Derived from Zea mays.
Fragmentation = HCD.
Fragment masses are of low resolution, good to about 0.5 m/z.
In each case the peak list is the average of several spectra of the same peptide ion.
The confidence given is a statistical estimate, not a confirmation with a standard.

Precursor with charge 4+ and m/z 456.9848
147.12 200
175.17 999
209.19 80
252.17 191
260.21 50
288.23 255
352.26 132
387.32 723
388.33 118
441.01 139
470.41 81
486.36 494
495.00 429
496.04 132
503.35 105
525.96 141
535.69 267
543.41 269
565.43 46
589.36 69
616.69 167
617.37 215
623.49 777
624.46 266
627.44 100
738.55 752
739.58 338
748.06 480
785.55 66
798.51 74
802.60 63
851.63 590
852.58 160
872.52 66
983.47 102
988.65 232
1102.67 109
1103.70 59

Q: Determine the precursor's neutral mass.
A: 1823.910 Da, obtained as 4 × (m/z − 1.00728).

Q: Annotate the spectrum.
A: {"y1": 175.17, "y2": 288.23, "y3": 387.32, "y3 M+1": 388.33, "y11+++": 441.01, "y4": 486.36, "y8++": 495.00, "y15+++": 565.43, "y5": 623.49, "y5 M+1": 624.46, "y6": 738.55, "y6 M+1": 739.58, "y13++": 748.06, "y7": 851.63, "y7 M+1": 852.58, "y8": 988.65, "y9": 1102.67, "y9 M+1": 1103.70}

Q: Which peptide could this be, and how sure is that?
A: MAQSSAFNHLDHVVIR (99%)

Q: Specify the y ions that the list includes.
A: y1, y2, y3, y4, y5, y6, y7, y8, y9, y11, y13 and y15.

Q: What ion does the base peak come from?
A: Identity of m/z 175.17: y1 - the last residue (R), charge 1+.